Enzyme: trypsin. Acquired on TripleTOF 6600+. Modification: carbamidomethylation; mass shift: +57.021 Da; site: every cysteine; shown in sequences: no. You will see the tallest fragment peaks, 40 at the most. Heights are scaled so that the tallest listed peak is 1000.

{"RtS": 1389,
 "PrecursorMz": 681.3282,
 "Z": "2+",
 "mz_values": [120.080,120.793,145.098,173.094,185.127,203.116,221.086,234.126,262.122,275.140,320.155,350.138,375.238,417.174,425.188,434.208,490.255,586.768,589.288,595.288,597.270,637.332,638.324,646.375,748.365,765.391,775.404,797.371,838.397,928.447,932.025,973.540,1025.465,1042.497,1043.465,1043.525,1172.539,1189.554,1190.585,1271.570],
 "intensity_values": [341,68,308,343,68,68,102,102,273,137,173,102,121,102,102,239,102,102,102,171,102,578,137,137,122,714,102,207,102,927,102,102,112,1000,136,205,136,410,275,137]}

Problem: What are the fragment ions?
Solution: {"imm(F)": 120.080, "a2": 145.098, "b2": 173.094, "b3": 320.155, "int(FDS)": 350.138, "y3": 375.238, "b4-NH3": 417.174, "b4": 434.208, "y4": 490.255, "y9-NH3 2+": 586.768, "y9 2+": 595.288, "b5": 597.270, "y5": 637.332, "y6-NH3": 748.365, "y6": 765.391, "y7": 928.447, "y8-NH3": 1025.465, "y8": 1042.497, "y9-NH3": 1172.539, "y9": 1189.554}

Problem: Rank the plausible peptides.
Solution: TAFNYQFDSIR
Confidence in the match: 99%

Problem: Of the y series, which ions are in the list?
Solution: y3, y4, y5, y6, y7, y8 and y9.

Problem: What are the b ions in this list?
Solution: b2, b3, b4 and b5.

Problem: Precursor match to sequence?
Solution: Calc. m/z 681.3279, error +0.5 ppm.